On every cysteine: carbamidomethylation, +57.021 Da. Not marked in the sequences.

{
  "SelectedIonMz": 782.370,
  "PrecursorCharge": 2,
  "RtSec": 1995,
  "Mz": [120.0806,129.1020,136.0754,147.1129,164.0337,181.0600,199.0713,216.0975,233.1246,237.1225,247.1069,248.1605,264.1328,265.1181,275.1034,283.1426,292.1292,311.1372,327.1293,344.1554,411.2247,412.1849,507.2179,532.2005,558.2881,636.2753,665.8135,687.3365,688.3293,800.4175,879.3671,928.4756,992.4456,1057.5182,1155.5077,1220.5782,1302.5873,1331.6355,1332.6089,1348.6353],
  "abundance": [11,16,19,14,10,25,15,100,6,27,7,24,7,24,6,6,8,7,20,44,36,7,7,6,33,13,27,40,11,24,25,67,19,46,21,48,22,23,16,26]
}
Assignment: SQQYEGAIEFYTK
Probability: 99%
Other possibilities: none in contention
Modified residues: none | Monoisotopic mass: 1562.7253 Da | Intensity explained: 78% | Cleavages seen: 10 of 12 | Taxon: Nezara viridula | Observed mass: 1562.725 Da
Identified fragments: 216.10 (b2) | 928.48 (y8) | 1220.58 (y10) | 1057.52 (y9) | 344.16 (b3) | 687.34 (y5) | 411.22 (y3) | 558.29 (y4) | 237.12 (internal YT-CO) | 665.81 (y11-H2O^2+) | 1348.64 (y11) | 265.12 (internal YT) | 248.16 (y2) | 800.42 (y6) | 327.13 (b3-NH3) | 136.08 (imm Y) | 129.10 (y1-H2O) | 199.07 (b2-NH3) | 147.11 (y1) | 120.08 (imm F) | 292.13 (internal QY) | 247.11 (internal YT-H2O) | 507.22 (b4) | 412.18 (internal FYT) | 264.13 (internal QY-CO) | 311.14 (internal FY) | 283.14 (internal FY-CO)

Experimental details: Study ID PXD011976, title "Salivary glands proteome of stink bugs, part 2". Material from Nezara viridula was analysed. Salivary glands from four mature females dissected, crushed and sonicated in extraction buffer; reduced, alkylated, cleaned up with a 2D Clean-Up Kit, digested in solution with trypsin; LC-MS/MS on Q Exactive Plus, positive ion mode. Recorded for this sample: material: salivary glands; sex and stage: mature female; extract: soluble protein extract, trypsin digest. The digestion used trypsin. Acquired on Q Exactive Plus.